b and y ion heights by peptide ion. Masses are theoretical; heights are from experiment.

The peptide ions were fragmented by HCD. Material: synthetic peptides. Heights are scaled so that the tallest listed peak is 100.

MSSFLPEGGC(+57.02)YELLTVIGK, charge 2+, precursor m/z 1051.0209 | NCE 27
147.113  1% <y1>
204.134  7% <y2>
219.080  3% <b2>
306.112  3% <b3>
317.218  8% <y3>
416.287  3% <y4>
453.180  9% <b4>
517.334  6% <y5>
566.264  13% <b5>
630.419  3% <y6>
663.317  1% <b6>
743.503  3% <y7>
768.392  58% <y14^2>
792.360  1% <b7>
824.934  13% <y15^2>
849.381  1% <b8>
872.545  2% <y8>
941.985  1% <y17^2>
1035.609  2% <y9>
1195.639  2% <y10>
1252.661  4% <y11>
1309.682  10% <y12>
1358.539  1% <b12>
1438.725  4% <y13>
1471.623  1% <b13>
1535.777  100% <y14>
1584.707  1% <b14>
1648.861  5% <y15>

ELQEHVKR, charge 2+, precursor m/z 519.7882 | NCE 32
175.119  71% <y1>
303.214  32% <y2>
398.725  35% <y6^2>
402.282  36% <y3>
455.267  37% <y7^2>
539.341  71% <y4>
668.384  100% <y5>
796.442  65% <y6>

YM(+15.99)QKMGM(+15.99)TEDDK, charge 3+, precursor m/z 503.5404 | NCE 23
147.113  9% <y1>
262.140  84% <y2>
311.106  28% <b2>
349.654  2% <b5^2>
377.167  4% <y3>
378.164  2% <b6^2>
406.161  2% <y7^2>
439.165  2% <b3>
451.682  6% <b7^2>
471.681  2% <y8^2>
502.206  4% <b8^2>
506.209  5% <y4>
535.728  12% <y9^2>
566.727  6% <b9^2>
567.260  5% <b4>
599.758  77% <y10^2>
607.257  13% <y5>
624.241  100% <b10^2>
673.275  62% <y11^2>
681.754  16% <b11^2>
698.300  2% <b5>
754.292  2% <y6>
811.314  6% <y7>
902.357  2% <b7>
942.354  4% <y8>

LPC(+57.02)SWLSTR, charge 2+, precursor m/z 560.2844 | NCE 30
175.119  2% <y1>
211.144  5% <b2>
276.167  1% <y2>
363.199  6% <y3>
371.175  3% <b3>
455.216  3% <y7^2>
458.207  1% <b4>
476.283  7% <y4>
503.742  100% <y8^2>
644.286  1% <b5>
662.362  8% <y5>
749.394  22% <y6>
909.425  29% <y7>
1006.477  9% <y8>

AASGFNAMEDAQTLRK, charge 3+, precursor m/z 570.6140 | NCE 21
143.081  16% <b2>
230.114  3% <b3>
287.135  1% <b4>
358.724  1% <y6^2>
416.238  1% <y7^2>
434.203  1% <b5>
480.759  1% <y8^2>
517.346  1% <y4>
546.279  4% <y9^2>
548.246  1% <b6>
581.798  4% <y10^2>
619.283  1% <b7>
638.819  12% <y11^2>
712.354  9% <y12^2>
716.441  1% <y6>
740.864  19% <y13^2>
784.380  100% <y14^2>
819.899  7% <y15^2>
831.468  1% <y7>
960.511  1% <y8>

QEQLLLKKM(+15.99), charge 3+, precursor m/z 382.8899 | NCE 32
166.053  27% <y1>
258.108  17% <b2>
268.167  14% <y4^2>
294.148  92% <y2>
324.709  26% <y5^2>
381.251  5% <y6^2>
386.167  14% <b3>
422.243  88% <y3>
491.308  4% <b8^2>
499.251  4% <b4>
535.327  100% <y4>
648.411  33% <y5>
761.495  7% <y6>

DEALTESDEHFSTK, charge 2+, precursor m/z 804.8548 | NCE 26
147.113  4% <y1>
245.077  35% <b2>
248.160  5% <y2>
316.114  91% <b3>
335.193  13% <y3>
429.198  18% <b4>
475.714  1% <y8^2>
482.261  11% <y4>
530.246  12% <b5>
540.236  2% <y9^2>
590.759  16% <y10^2>
619.320  10% <y5>
647.302  33% <y11^2>
659.288  4% <b6>
682.820  40% <y12^2>
746.320  2% <b7>
747.341  9% <y13^2>
748.362  9% <y6>
861.347  1% <b8>
863.389  10% <y7>
950.421  39% <y8>
990.390  2% <b9>
1079.464  45% <y9>
1127.449  7% <b10>
1180.512  100% <y10>
1274.517  7% <b11>
1293.596  20% <y11>
1361.549  4% <b12>
1364.633  9% <y12>
1462.597  2% <b13>

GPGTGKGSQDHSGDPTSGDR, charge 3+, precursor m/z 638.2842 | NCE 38
155.081  16% <b2>
175.119  15% <y1>
212.103  6% <b3>
268.127  3% <y5^2>
313.151  6% <b4>
316.654  3% <y6^2>
347.167  2% <y3>
434.199  3% <y4>
511.736  4% <b11^2>
514.723  5% <y10^2>
535.247  2% <y5>
555.252  4% <b12^2>
632.300  100% <y6>
641.276  9% <b14^2>
708.293  9% <y14^2>
747.327  4% <y7>
772.340  6% <y15^2>
800.851  9% <y16^2>
804.348  16% <y8>
851.375  4% <y17^2>
879.885  11% <y18^2>
885.406  11% <b10>
891.380  24% <y9>
1028.439  6% <y10>

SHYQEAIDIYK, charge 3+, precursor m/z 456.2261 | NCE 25
147.113  15% <y1>
225.098  14% <b2>
258.614  3% <b4^2>
269.647  2% <y4^2>
310.176  32% <y2>
323.135  14% <b5^2>
326.189  9% <y5^2>
358.654  10% <b6^2>
388.162  13% <b3>
423.260  17% <y3>
516.220  31% <b4>
538.287  100% <y4>
645.263  59% <b5>
651.371  69% <y5>
716.300  47% <b6>
722.408  20% <y6>
829.384  1% <b7>
851.451  5% <y7>
944.411  2% <b8>

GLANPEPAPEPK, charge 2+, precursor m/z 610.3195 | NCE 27
147.113  2% <y1>
171.113  26% <b2>
242.150  21% <b3>
244.166  22% <y2>
319.679  1% <y6^2>
356.193  19% <b4>
432.727  38% <y8^2>
453.246  2% <b5>
470.261  15% <y4>
489.748  14% <y9^2>
525.267  3% <y10^2>
541.298  2% <y5>
581.809  1% <y11^2>
582.288  6% <b6>
638.351  43% <y6>
750.378  4% <b8>
767.393  5% <y7>
847.431  1% <b9>
864.446  100% <y8>
976.473  5% <b10>
978.489  13% <y9>
1049.526  8% <y10>

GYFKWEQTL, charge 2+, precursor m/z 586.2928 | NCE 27
132.102  59% <y1>
221.092  52% <b2>
233.150  100% <y2>
361.208  11% <y3>
368.160  19% <b3>
470.222  10% <b7^2>
496.255  6% <b4>
682.335  19% <b5>
804.425  35% <y6>
811.377  43% <b6>
939.436  67% <b7>
951.493  60% <y7>
1040.484  25% <b8>

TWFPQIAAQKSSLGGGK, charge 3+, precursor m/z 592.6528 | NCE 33
131.081  1% <y3^2>
147.113  10% <y1>
204.134  4% <y2>
216.134  1% <y5^2>
261.156  15% <y3>
288.134  74% <b2>
318.177  10% <y4>
431.261  4% <y5>
435.203  3% <b3>
466.762  3% <y10^2>
502.280  7% <y11^2>
518.293  9% <y6>
558.822  8% <y12^2>
605.325  19% <y7>
622.852  12% <y13^2>
671.378  100% <y14^2>
733.420  14% <y8>
744.912  51% <y15^2>
758.401  1% <b14^2>
844.435  5% <b7>
861.479  8% <y9>
932.516  22% <y10>
1003.553  34% <y11>
1116.637  24% <y12>
1244.696  5% <y13>
1341.749  1% <y14>